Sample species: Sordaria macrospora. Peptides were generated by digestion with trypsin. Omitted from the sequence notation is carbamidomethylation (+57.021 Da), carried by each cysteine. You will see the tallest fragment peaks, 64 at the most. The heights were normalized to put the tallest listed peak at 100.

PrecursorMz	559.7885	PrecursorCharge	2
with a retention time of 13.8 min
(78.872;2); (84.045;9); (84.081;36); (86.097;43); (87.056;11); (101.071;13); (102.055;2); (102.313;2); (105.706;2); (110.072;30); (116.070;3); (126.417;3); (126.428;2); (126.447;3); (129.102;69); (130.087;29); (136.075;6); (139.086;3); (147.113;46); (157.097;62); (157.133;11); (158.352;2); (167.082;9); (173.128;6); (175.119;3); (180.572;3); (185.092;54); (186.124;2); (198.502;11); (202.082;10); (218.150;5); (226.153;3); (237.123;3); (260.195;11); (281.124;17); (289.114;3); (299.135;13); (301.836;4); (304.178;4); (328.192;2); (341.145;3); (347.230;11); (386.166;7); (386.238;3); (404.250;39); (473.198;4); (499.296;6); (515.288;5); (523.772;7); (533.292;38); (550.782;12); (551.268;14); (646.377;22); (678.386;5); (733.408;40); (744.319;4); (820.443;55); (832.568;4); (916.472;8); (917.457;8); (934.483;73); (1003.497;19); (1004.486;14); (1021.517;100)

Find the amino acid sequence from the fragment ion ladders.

The neutral mass is 1117.562 Da for the 2+ precursor at m/z 559.7885.

y series read C-terminus first; origin at water plus a proton (19.018):
y1 147.113: +128.095 = K
y2 260.195: +113.082 = L/I
y3 347.230: +87.035 = S
y4 404.250: +57.020 = G
y5 533.292: +129.042 = E
y6 646.377: +113.085 = L/I
y7 733.408: +87.031 = S
y8 820.443: +87.035 = S
y9 934.483: +114.040 = N
y10 1021.517: +87.034 = S
From: last y ion; to: whole peptide (MH+); difference: 97.05 = P

b series, N-terminal residue first, counted from a proton (1.007):
b2 185.092: +184.085 = a gap that could be P + S
b3 299.135: +114.043 = N
b4 386.166: +87.031 = S
b5 473.198: +87.032 = S

Match = PSNSSIEGSIK, mass (calc.) = 1117.562 Da. These steps cannot tell L from I.

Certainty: near certain
Fragment ions: 84.05 (immonium E-H2O), 84.08 (immonium K-NH3), 86.10 (immonium L/I), 87.06 (immonium N), 102.06 (immonium E), 129.10 (y1-H2O), 130.09 (y1-NH3), 147.11 (y1), 157.10 (a2), 167.08 (b2-H2O), 185.09 (b2), 202.08 (int SN), 260.20 (y2), 281.12 (b3-H2O), 289.11 (int SNS), 299.14 (b3), 347.23 (y3), 386.17 (b4), 386.24 (y4-H2O), 404.25 (y4), 473.20 (b5), 533.29 (y5), 550.78 (p-H2O^2+), 551.27 (p-NH3^2+), 646.38 (y6), 733.41 (y7), 820.44 (y8), 916.47 (y9-H2O), 917.46 (y9-NH3), 934.48 (y9), 1003.50 (y10-H2O), 1004.49 (y10-NH3), 1021.52 (y10)